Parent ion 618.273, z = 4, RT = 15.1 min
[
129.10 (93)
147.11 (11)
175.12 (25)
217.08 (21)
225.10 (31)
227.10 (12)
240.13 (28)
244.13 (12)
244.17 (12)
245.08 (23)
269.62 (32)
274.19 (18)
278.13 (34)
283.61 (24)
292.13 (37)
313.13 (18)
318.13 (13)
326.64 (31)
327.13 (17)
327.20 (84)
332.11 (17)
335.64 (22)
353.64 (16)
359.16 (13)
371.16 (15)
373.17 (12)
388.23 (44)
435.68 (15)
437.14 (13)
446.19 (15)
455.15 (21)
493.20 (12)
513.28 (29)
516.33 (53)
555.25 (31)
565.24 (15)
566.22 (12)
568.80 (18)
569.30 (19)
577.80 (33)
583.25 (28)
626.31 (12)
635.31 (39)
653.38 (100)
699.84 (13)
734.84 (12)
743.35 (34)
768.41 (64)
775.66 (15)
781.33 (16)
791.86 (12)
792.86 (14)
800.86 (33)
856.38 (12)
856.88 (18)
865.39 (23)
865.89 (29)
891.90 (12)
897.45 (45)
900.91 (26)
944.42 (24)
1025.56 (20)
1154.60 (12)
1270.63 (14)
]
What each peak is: 175.12 is y1 | 217.08 is internal SE | 225.10 is internal SH | 227.10 is b2-NH3 | 244.13 is b2 | 245.08 is internal ED | 274.19 is y2 | 283.61 is b5-NH3++ | 292.13 is b5++ | 326.64 is b6-H2O++ | 327.13 is b6-NH3++ | 327.20 is y5++ | 332.11 is internal EDS | 335.64 is b6++ | 359.16 is b3 | 371.16 is b7++ | 373.17 is internal DEK | 388.23 is y3 | 435.68 is b8++ | 446.19 is b4 | 455.15 is internal DDSH | 493.20 is b9++ | 513.28 is y8++ | 516.33 is y4 | 555.25 is a5 | 565.24 is b5-H2O | 566.22 is b5-NH3 | 568.80 is y9-H2O++ | 569.30 is y9-H2O++ isotope | 577.80 is y9++ | 583.25 is b5 | 626.31 is y10-H2O++ | 635.31 is y10++ | 653.38 is y5 | 699.84 is y11++ | 734.84 is y12-NH3++ | 743.35 is y12++ | 768.41 is y6 | 781.33 is y20+++ | 791.86 is y13-H2O++ | 800.86 is y13++ | 856.38 is y14-H2O++ | 856.88 is y14-H2O++ isotope | 865.39 is y14++ | 865.89 is y14++ isotope | 891.90 is y15-H2O++ | 897.45 is y7 | 900.91 is y15++ | 944.42 is y16++ | 1025.56 is y8 | 1154.60 is y9
Best candidate: KDDSHSAEDSEDEKEDHKNVR (confident)
PTMs: none
Formula: C97H152N32O44
Share of listed intensity explained: 81%
Taxon: Homo sapiens
Observed mass: 2469.063 Da
Residues the ladder does not order: none

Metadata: Source organism: Homo sapiens. Sample details: clinical group: histologically normal; time: fetal; material: liver; extract: basic reversed-phase peptide fractionation; method: basic reversed-phase fractionation, LTQ Orbitrap Elite; fraction: 16. Protease: trypsin. How were the ions fragmented? By HCD.